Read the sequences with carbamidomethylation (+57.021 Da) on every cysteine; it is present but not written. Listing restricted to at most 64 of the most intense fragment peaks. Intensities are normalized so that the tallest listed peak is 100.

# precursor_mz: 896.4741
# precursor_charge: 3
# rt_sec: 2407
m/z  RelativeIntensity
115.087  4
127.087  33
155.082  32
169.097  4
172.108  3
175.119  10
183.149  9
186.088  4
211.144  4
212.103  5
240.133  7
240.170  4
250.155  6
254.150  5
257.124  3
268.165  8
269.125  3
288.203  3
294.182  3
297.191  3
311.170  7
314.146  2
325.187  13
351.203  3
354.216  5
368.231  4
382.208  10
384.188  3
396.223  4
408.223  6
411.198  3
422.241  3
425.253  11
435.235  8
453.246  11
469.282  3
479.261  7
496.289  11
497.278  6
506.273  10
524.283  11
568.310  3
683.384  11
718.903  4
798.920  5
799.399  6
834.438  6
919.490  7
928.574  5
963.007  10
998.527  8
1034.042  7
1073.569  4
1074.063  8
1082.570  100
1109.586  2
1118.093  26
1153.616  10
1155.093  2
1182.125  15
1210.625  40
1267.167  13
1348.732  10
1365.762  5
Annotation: y23^2 (1082.570); y27^2 (1210.625); a2 (127.087); b2 (155.082); y24^2 (1118.093); y26^2 (1182.125); y28^2 (1267.167); b4 (325.187); y14^2 (683.384); b6 (453.246); a7 (496.289); b7 (524.283); a6 (425.253); y20^2 (963.007); b5 (382.208); y14-NH3 (1348.732); b7-H2O (506.273); y1 (175.119); y25^2 (1153.616); internal PL-CO (183.149); y23-NH3^2 (1074.063); y21^2 (998.527); b3 (268.165); b6-H2O (435.235); internal AAP (240.133); y22^2 (1034.042); y19^2 (919.490); internal AAPA (311.170); b3-H2O (250.155); y17^2 (834.438); y9 (928.574); internal PGG (212.103); y14 (1365.762); a5 (354.216); y16^2 (798.920); y15^2 (718.903); internal AP (169.097); b14-H2O (1073.569); internal PL (211.144); internal GGA (186.088); a3 (240.170); internal PLGGA (396.223); internal GGAA (257.124); internal PAASG (384.188); a4 (297.191); y2 (288.203)
Matches:
1) GPLGGAAPAASGLACAPGGPEAATGALRLR [high]
Mods: only the fixed ones
Calculated mass: 2686.3973 Da
Precursor error: +1.2 ppm
Matched intensity: 88%
Bonds covered: 17 of 29
Measured neutral mass: 2686.400 Da
Residues the ladder does not order: G1-P2, G12-L13, P17-E21, A22-R28

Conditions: The sample: run type: standard. Method used for fragmentation: HCD. The peptides are synthetic standards.